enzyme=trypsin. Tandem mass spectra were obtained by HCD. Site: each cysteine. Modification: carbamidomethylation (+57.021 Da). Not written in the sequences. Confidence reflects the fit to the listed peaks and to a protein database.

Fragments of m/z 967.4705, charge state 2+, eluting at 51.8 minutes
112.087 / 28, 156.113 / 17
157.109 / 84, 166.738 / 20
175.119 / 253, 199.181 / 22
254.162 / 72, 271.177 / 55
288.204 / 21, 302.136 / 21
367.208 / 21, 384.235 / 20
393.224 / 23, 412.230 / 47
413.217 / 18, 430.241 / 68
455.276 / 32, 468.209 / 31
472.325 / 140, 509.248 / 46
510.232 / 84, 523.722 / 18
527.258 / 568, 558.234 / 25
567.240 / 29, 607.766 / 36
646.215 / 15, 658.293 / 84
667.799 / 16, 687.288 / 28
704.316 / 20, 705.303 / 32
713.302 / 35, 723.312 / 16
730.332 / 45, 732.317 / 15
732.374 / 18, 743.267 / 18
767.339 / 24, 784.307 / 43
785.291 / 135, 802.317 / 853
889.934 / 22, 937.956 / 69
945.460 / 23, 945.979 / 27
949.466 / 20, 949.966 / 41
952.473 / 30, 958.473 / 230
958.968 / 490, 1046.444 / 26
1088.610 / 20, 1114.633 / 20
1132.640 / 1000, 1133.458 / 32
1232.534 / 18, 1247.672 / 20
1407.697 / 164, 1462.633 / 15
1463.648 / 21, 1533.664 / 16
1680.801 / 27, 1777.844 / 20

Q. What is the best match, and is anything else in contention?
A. RPSAN[+0.9840]CDPFSVTEALIR
Confidence: almost certain
Next best: nothing close

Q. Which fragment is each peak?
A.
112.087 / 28 [imm. R-NH3], 156.113 / 17 [n/a]
157.109 / 84 [y1-H2O], 166.738 / 20 [n/a]
175.119 / 253 [y1], 199.181 / 22 [n/a]
254.162 / 72 [b2], 271.177 / 55 [y2-NH3]
288.204 / 21 [y2], 302.136 / 21 [int. TEA]
367.208 / 21 [n/a], 384.235 / 20 [a4]
393.224 / 23 [n/a], 412.230 / 47 [b4]
413.217 / 18 [n/a], 430.241 / 68 [n/a]
455.276 / 32 [n/a], 468.209 / 31 [n/a]
472.325 / 140 [y4], 509.248 / 46 [b5-H2O]
510.232 / 84 [b5-NH3], 523.722 / 18 [b9(2+)]
527.258 / 568 [b5], 558.234 / 25 [b10-H2O(2+)]
567.240 / 29 [b10(2+)], 607.766 / 36 [b11-H2O(2+)]
646.215 / 15 [int. PSAN[+0.9840]CD], 658.293 / 84 [b12-H2O(2+)]
667.799 / 16 [n/a], 687.288 / 28 [b6]
704.316 / 20 [n/a], 705.303 / 32 [n/a]
713.302 / 35 [n/a], 723.312 / 16 [b13-NH3(2+)]
730.332 / 45 [n/a], 732.317 / 15 [n/a]
732.374 / 18 [n/a], 743.267 / 18 [n/a]
767.339 / 24 [b14(2+)], 784.307 / 43 [b7-H2O]
785.291 / 135 [b7-NH3], 802.317 / 853 [b7]
889.934 / 22 [n/a], 937.956 / 69 [n/a]
945.460 / 23 [n/a], 945.979 / 27 [n/a]
949.466 / 20 [n/a], 949.966 / 41 [n/a]
952.473 / 30 [n/a], 958.473 / 230 [prec-H2O(2+)]
958.968 / 490 [prec-NH3(2+)], 1046.444 / 26 [b9]
1088.610 / 20 [n/a], 1114.633 / 20 [y10-H2O]
1132.640 / 1000 [y10], 1133.458 / 32 [n/a]
1232.534 / 18 [b11], 1247.672 / 20 [y11]
1407.697 / 164 [y12], 1462.633 / 15 [b13]
1463.648 / 21 [b13+i], 1533.664 / 16 [b14]
1680.801 / 27 [y15], 1777.844 / 20 [y16]

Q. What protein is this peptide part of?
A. Glutamine synthetase (GLUL, P15104), residues 341 to 357.